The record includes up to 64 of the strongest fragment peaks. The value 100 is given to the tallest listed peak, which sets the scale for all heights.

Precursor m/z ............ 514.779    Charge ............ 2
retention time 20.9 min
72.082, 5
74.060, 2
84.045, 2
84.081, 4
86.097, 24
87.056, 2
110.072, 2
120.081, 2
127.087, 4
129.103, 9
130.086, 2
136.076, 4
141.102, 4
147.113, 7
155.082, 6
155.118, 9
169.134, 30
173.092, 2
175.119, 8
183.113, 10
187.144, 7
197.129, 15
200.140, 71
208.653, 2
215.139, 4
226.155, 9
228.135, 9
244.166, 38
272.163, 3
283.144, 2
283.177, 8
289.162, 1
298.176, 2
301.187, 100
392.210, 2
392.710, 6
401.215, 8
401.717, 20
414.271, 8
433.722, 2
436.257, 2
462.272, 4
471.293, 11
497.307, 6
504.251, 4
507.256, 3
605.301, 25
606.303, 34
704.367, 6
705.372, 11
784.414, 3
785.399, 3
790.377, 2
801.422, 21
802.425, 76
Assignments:
y(1): 175.119
y(2): 289.162
y(4): 504.251
y(5): 605.301
y(6): 704.367
y(7): 801.422
y(7) 2+: 401.215
b(2): 228.135
y(7)-H2O 2+: 392.210
a(1): 87.056
a(2): 200.140
PVT internal: 298.176
immonium V: 72.082
immonium T: 74.060
immonium Q-NH3: 84.045
immonium L/I: 86.097
Best match: NIPVTSQNR - very strong, 99%
Mods: none; Calculated mass: 1027.5411 Da; Intensity explained: 29%; Bond coverage: 6 of 8; Neutral mass: 1027.543 Da; Order not shown by the fragments: N1-I2, S6-Q7

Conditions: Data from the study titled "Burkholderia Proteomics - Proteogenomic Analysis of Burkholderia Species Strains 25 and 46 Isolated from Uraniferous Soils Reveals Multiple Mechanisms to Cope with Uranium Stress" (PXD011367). Sampled organism(s): Burkholderia sp. H5.7(2011). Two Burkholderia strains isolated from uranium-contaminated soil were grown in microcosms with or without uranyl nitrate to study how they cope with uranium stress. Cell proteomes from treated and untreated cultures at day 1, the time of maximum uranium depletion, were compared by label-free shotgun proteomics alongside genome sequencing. The protease here was trypsin. Run on Q Exactive.